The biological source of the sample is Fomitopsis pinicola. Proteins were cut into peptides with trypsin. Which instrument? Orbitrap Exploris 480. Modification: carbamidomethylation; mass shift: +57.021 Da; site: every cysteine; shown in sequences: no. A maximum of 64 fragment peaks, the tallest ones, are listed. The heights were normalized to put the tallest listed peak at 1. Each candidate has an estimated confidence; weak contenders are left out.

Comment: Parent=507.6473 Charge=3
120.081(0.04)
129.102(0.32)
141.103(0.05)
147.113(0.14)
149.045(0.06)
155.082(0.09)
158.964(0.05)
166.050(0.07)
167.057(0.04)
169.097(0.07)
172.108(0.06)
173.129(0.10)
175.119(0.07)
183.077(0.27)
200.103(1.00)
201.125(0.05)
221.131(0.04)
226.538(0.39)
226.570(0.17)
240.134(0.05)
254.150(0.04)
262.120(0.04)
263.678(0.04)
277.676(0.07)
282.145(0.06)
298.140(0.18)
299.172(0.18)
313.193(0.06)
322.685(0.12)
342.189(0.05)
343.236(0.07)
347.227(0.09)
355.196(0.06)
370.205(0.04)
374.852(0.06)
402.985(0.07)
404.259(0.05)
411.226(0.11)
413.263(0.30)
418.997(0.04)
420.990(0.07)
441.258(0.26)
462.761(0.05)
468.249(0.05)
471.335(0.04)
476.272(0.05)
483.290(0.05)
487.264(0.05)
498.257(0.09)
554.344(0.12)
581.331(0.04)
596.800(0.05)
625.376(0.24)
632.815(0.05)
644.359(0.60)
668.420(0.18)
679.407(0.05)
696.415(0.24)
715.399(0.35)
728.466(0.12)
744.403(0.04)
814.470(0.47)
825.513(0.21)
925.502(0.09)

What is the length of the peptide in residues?
Residue count: 15.

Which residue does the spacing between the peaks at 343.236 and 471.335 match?
Measured gap 128.099 versus residue mass 128.095: a match to lysine (K).

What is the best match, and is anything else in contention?
#1 RGQVIAAPGSIKPVK (very high)

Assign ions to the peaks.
{"y(1)-H2O": 129.102, "y(1)": 147.113, "b(4)++": 221.131, "internal AAP": 240.134, "b(5)++": 277.676, "b(6)++": 313.193, "b(3)": 342.189, "y(3)": 343.236, "internal PGSI": 355.196, "y(8)-H2O++": 404.259, "y(8)++": 413.263, "b(4)": 441.258, "y(4)": 471.335, "internal PGSIK": 483.290, "b(5)": 554.344, "b(12)-NH3++": 581.331, "b(6)": 625.376, "a(7)": 668.420, "b(14)-NH3++": 679.407, "b(7)": 696.415, "y(7)": 728.466, "y(8)": 825.513}
Probably mixed in: AQVAPAELSK (2+, m/z 507.29): b(2) 200.103, b(3) 299.172, y(3) 347.227, y(4) 476.272, y(6) 644.359, y(7) 715.399, y(8) 814.470